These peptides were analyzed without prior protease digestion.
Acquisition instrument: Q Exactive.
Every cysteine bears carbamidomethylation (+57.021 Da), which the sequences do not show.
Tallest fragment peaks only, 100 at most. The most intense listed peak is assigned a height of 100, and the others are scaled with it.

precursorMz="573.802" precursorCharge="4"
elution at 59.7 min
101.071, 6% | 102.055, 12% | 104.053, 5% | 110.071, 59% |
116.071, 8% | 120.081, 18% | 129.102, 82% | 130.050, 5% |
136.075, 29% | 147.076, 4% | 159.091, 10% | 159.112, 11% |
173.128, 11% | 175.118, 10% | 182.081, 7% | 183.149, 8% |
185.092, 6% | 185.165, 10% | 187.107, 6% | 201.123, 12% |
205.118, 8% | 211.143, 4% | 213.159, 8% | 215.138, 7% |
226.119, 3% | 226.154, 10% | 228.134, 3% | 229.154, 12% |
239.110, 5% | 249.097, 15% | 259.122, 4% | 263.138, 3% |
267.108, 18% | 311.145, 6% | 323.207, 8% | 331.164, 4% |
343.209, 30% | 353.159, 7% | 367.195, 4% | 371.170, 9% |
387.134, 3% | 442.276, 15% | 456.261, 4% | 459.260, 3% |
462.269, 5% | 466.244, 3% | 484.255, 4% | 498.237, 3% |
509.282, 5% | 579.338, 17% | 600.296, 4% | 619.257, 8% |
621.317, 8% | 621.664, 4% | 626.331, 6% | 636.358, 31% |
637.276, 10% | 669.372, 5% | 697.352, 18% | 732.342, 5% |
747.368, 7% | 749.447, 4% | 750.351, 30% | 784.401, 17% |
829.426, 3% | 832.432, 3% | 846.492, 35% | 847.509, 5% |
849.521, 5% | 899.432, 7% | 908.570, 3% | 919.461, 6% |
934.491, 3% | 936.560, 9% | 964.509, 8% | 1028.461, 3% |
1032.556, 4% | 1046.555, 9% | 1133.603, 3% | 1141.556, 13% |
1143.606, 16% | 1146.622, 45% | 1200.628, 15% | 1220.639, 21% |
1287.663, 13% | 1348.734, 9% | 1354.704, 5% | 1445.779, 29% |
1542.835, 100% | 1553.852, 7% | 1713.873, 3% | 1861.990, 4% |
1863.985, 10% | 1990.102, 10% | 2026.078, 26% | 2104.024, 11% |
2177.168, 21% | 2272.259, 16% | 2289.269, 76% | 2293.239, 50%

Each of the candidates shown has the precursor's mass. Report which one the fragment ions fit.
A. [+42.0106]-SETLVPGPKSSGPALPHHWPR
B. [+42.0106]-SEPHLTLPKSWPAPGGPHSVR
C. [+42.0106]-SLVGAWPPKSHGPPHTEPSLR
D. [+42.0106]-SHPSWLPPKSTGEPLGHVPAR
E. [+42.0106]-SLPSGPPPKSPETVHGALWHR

Answer: D ([+42.0106]-SHPSWLPPKSTGEPLGHVPAR). b and y ions that find a matching peak: 3 for A, 2 for B, 2 for C, 19 for D and 3 for E.

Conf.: near certain, 99%
Peaks accounted for: {"a1": 102.06, "Imm-H": 110.07, "b1": 130.05, "Imm-W": 159.09, "y1": 175.12, "a2": 239.11, "b2-H2O": 249.10, "b2": 267.11, "internal-PPK": 323.21, "y3": 343.21, "internal-PSW-H2O": 353.16, "internal-PSW": 371.17, "y4": 442.28, "internal-PSWL": 484.26, "y5": 579.34, "internal-PKSTGE": 600.30, "b5-H2O": 619.26, "y6": 636.36, "b5": 637.28, "b6-H2O": 732.34, "y7": 749.45, "b6": 750.35, "y8": 846.49, "y10": 1032.56, "y11": 1133.60, "y12": 1220.64, "y13": 1348.73, "y14": 1445.78, "y15": 1542.84, "b16": 1713.87, "y19": 2026.08}
Probably mixed in: QQM[+15.9949]WISKQEYDESGPSIVHRKCF (5+, m/z 574.67): y5 747.37, y8 1046.56, y9 1143.61, y10 1200.63, y11 1287.66